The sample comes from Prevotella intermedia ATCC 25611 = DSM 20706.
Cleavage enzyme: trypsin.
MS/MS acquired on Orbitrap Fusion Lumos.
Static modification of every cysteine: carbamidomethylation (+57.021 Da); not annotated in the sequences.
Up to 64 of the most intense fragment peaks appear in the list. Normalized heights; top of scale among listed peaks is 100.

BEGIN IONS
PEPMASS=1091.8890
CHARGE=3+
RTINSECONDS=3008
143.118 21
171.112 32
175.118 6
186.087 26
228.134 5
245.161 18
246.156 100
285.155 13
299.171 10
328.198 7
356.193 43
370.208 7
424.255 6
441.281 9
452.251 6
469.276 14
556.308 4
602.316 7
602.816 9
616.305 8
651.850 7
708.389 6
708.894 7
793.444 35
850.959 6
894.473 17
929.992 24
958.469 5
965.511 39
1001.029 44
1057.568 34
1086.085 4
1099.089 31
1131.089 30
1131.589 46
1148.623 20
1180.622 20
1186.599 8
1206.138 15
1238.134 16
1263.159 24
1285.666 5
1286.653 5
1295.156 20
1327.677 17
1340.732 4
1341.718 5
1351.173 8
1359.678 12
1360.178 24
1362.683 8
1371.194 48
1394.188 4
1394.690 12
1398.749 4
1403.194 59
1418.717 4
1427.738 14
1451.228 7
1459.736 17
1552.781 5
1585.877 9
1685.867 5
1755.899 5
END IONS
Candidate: AVGQISENDVM[Oxidation]LAAASDAVIVGFQVRPSADAR - 99%
Modified residues: oxidation on M11 | Calculated mass: 3272.6459 Da | Mass error: -0.2 ppm | Intensity explained: 93% | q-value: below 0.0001 | Protein match: Translation initiation factor IF-2 (infB, A0A2D3LIT6) | Residues: 798-829
Peak identities:
ion	m/z
y1	175.118
y2	246.156
y6	616.305
y11++	602.316
y12++	651.850
y13++	708.389
y15	1585.877
y15++	793.444
y16++	850.959
y17++	894.473
y18++	929.992
y19++	965.511
y20++	1001.029
y21++	1057.568
y22++	1131.089
y23++	1180.622
y24++	1238.134
y25++	1295.156
y26++	1359.678
y27++	1403.194
y28++	1459.736
b2	171.112
b3	228.134
b4	356.193
b5	469.276
b6	556.308
y11-NH3	1186.599
y12-NH3	1285.666
y13-NH3	1398.749
y22-CH4SO++	1099.089
y23-CH4SO++	1148.623
y24-CH4SO++	1206.138
y25-CH4SO++	1263.159
y25-NH3++	1286.653
y26-CH4SO++	1327.677
y26-NH3++	1351.173
y27-CH4SO++	1371.194
y27-H2O++	1394.188
y27-NH3++	1394.690
y28-CH4SO++	1427.738
y28-NH3++	1451.228
b5-NH3	452.251
a2	143.118
a4	328.198
a5	441.281
internal GQ	186.087
internal VGQ	285.155
internal GQI	299.171
y11++ M+1	602.816
y13++ M+1	708.894
y22++ M+1	1131.589
y26++ M+1	1360.178